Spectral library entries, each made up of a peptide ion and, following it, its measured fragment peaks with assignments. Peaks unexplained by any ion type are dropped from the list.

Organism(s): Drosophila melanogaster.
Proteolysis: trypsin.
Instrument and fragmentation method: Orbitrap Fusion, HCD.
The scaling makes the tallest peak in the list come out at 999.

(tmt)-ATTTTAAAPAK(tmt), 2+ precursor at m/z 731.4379
230.170 790 cleaved tag
273.212 182 a_1
301.207 271 b_1
374.260 60 a_2
376.275 408 y_1
402.254 182 b_2
447.312 110 y_2
475.307 60 a_3
485.292 29 b_3-H2O
503.302 158 b_3
544.365 999 y_3
576.355 53 a_4
586.338 51 b_4-H2O
604.349 170 b_4
615.402 325 y_4
677.402 71 a_5
686.439 211 y_5
687.388 69 b_5-H2O
705.397 263 b_5
722.431 70 precursor-H2O 2+
748.439 73 a_6
757.476 162 y_6
758.424 96 b_6-H2O
776.434 389 b_6
819.478 41 a_7
829.459 26 b_7-H2O
847.471 576 b_7
858.523 119 y_7
890.515 40 a_8
900.497 26 b_8-H2O
918.508 452 b_8
959.571 86 y_8
1060.619 59 y_9
1086.601 30 b_10
1161.666 78 y_10
Confidence in the match: almost certain

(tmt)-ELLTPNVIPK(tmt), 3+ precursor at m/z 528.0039
184.108 57 internal PN-CO
212.103 285 internal PN
230.170 245 cleaved tag
237.167 251 y_2 2+
311.171 78 internal PNV
359.212 57 b_1
376.276 457 y_1
472.297 202 b_2
473.328 999 y_2
585.380 385 b_3
658.435 65 a_4
668.419 172 b_4-H2O
686.428 511 b_4
869.525 52 a_6
897.524 295 b_6
996.591 47 b_7
Confidence in the match: almost certain

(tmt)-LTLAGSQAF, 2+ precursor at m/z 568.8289
117.066 59 internal GS-CO
120.081 545 immonium F
145.061 75 internal GS
166.086 699 y_1
185.129 28 internal LA
198.087 135 internal SQ-H2O
216.098 95 internal SQ
230.170 221 cleaved tag
237.123 134 y_2
255.108 44 internal GSQ-H2O
273.119 35 internal GSQ
315.259 113 a_1
343.254 223 b_1
416.306 35 a_2
426.291 59 b_2-H2O
444.301 604 b_2
529.390 145 a_3
539.375 106 b_3-H2O
557.385 999 b_3
600.428 86 a_4
628.423 627 b_4
685.444 760 b_5
744.482 214 a_6
754.466 326 b_6-H2O
772.476 254 b_6
872.538 38 a_7
882.522 35 b_7-H2O
900.537 75 b_7
Confidence in the match: almost certain

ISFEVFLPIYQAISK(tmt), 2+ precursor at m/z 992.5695
120.081 826 immonium F
136.076 57 immonium Y
173.128 64 a_2
183.112 109 b_2-H2O
183.149 330 internal LP-CO
201.123 193 b_2
207.112 287 internal SF-CO
211.144 309 internal LP
219.149 84 internal VF-CO
229.118 190 internal EV
230.170 414 cleaved tag
233.164 124 internal FL-CO
235.107 394 internal SF
247.144 176 internal VF
249.123 97 internal FE-CO
261.159 166 internal FL
277.118 402 internal FE
292.128 115 internal YQ
330.181 288 b_3-H2O
346.139 150 internal SFE-H2O
348.191 125 b_3
358.176 69 internal FEV-H2O
360.227 57 internal VFL
363.166 149 internal YQA
364.150 550 internal SFE
374.207 129 internal PIY
376.186 273 internal FEV
376.275 378 y_1
449.236 61 a_4
459.223 67 b_4-H2O
463.218 300 internal SFEV
463.307 696 y_2
477.232 176 b_4
502.265 150 internal PIYQ
558.292 65 b_5-H2O
573.302 230 internal PIYQA
576.302 57 b_5
576.391 385 y_3
647.428 434 y_4
686.385 64 internal PIYQAI
758.461 81 y_5-NH3
775.486 241 y_5
938.551 317 y_6
1148.686 895 y_8
1149.689 999 y_8 13C
1261.769 88 y_9
1262.773 119 y_9 13C
Confidence in the match: almost certain

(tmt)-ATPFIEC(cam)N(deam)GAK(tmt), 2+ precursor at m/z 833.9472
120.081 55 immonium F
199.107 20 internal TP
217.133 87 internal PF-CO
230.169 588 cleaved tag
245.128 150 internal PF
273.211 185 a_1
301.206 416 b_1
346.175 46 internal TPF
358.211 37 internal PFI
358.264 34 y_1-H2O
374.259 176 a_2
376.275 194 y_1
384.243 36 b_2-H2O
402.254 449 b_2
447.312 77 y_2
459.260 22 internal TPFI
487.254 40 internal PFIE
504.334 999 y_3
601.349 18 y_4-H2O
602.334 28 y_4-NH3
618.381 116 a_4
619.360 217 y_4
646.375 226 b_4
731.464 108 a_5
759.459 118 b_5
762.310 30 internal PFIEC(cam)N(deam)
779.391 222 y_5
824.941 38 precursor-H2O 2+
860.506 21 a_6
888.502 108 b_6
890.427 38 y_6-H2O
908.433 190 y_6
1020.537 29 a_7
1021.517 87 y_7
1048.533 41 b_7
1163.559 179 b_8
1168.584 46 y_8
1220.580 31 b_9
1247.623 20 y_9-H2O
1265.638 220 y_9
1291.614 19 b_10
1366.685 49 y_10
Confidence in the match: almost certain